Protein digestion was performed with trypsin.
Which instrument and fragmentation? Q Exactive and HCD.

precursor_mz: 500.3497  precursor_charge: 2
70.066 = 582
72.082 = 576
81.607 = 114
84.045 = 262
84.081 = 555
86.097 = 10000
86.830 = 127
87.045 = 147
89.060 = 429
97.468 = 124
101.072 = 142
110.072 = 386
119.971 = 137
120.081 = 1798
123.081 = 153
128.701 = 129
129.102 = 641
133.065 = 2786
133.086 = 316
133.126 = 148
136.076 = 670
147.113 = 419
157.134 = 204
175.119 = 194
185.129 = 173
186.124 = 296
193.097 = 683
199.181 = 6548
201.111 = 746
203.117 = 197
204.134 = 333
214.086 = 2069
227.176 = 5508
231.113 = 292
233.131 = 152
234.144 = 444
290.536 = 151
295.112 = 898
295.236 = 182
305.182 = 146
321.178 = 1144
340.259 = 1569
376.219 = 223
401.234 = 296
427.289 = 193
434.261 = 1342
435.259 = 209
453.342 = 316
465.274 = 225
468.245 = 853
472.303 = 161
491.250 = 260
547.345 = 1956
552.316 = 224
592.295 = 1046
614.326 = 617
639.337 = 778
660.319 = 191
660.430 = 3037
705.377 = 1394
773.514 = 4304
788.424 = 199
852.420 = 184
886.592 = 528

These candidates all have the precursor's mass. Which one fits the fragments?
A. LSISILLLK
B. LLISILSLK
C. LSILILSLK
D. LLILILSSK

D, which is LLILILSSK. The number of matched b and y ions is 3 for A, 7 for B, 3 for C and 11 for D.

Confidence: 0.90
Assignments: 86.097 [imm. L/I]; 199.181 [a2]; 227.176 [b2]; 773.514 [y7]; 660.430 [y6]; 547.345 [y5]; 340.259 [b3]; 434.261 [y4]; 321.178 [y3]; 129.102 [y1-H2O]; 84.081 [imm. K-NH3]; 886.592 [y8]; 234.144 [y2]; 147.113 [y1]; 453.342 [b4]; 427.289 [LILS internal]